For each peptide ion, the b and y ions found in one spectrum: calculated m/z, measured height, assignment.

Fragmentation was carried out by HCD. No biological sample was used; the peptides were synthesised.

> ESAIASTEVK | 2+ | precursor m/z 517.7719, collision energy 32
	147.113/0.100 [y1]
	217.082/0.080 [b2]
	246.181/0.100 [y2]
	288.119/0.090 [b3]
	374.216/0.030 [y7^2]
	375.224/0.040 [y3]
	401.203/0.020 [b4]
	476.271/0.080 [y4]
	563.304/0.340 [y5]
	634.341/1.000 [y6]
	747.425/0.220 [y7]
	818.462/0.160 [y8]
	905.494/0.050 [y9]

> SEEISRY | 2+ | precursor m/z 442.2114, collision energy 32
	182.081/0.120 [y1]
	217.082/0.470 [b2]
	338.182/0.070 [y2]
	346.124/0.080 [b3]
	425.214/0.440 [y3]
	538.298/0.430 [y4]
	667.341/1.000 [y5]
	796.384/0.050 [y6]

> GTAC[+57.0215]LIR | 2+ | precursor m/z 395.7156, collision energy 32
	159.076/0.170 [b2]
	175.119/0.310 [y1]
	281.163/0.070 [y4^2]
	288.203/0.260 [y2]
	316.681/0.020 [y5^2]
	401.287/0.560 [y3]
	561.318/0.860 [y4]
	632.355/1.000 [y5]